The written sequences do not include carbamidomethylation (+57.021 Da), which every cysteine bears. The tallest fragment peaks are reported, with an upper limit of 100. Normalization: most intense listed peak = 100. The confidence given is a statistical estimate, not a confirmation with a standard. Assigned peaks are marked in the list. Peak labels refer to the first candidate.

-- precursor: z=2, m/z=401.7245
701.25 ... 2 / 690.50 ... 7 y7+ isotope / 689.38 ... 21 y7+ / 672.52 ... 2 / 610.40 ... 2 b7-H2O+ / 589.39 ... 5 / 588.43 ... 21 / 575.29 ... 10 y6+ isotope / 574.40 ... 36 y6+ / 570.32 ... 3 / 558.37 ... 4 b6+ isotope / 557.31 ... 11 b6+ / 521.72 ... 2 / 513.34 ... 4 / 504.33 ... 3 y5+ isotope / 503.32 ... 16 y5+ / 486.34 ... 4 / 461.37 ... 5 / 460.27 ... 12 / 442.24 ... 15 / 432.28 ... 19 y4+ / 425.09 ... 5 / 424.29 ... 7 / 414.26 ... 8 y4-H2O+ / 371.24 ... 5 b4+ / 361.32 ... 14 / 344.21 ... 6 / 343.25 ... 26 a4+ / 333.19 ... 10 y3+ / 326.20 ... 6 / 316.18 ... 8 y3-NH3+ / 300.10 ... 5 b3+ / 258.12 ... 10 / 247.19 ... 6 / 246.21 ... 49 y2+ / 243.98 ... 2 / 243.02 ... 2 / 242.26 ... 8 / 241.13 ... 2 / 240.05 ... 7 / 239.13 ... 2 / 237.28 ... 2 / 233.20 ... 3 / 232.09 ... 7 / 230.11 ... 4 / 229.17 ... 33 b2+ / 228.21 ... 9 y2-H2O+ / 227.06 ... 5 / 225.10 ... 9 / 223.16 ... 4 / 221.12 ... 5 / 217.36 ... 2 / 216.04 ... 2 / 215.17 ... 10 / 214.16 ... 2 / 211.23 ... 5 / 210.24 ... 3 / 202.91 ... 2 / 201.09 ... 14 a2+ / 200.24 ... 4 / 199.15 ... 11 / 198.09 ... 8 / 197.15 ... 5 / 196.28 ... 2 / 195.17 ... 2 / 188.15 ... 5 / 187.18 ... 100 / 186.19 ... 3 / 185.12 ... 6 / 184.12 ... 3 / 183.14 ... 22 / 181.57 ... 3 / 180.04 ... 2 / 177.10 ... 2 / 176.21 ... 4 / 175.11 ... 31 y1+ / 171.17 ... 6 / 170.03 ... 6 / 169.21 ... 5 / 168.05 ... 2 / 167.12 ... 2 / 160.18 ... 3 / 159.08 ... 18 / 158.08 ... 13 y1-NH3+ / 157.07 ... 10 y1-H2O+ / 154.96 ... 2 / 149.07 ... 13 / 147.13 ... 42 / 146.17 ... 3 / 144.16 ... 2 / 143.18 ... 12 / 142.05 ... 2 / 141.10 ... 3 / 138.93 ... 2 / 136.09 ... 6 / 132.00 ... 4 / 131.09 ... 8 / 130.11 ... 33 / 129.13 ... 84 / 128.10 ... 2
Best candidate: LDAAVSAR
Confidence in the match: confident, 99%
PTMs: none | Molecular formula: C33H59N11O12 | Calculated monoisotopic mass: 801.4345 Da | Explained intensity: 35% | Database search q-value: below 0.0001 | Protein match: Orotidine 5'-phosphate decarboxylase (pyrF, O08323) | Neutral mass: 801.434 Da

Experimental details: The analysed material came from Mycolicibacterium smegmatis. Recorded for this sample: material: whole cells; medium: Middlebrook 7H9; time: mid-exponential phase (OD600 0.8); genotype: wild type. Peptides were generated by digestion with trypsin. Instrument | Orbitrap Fusion. Fragment m/z values are accurate only to about 0.5.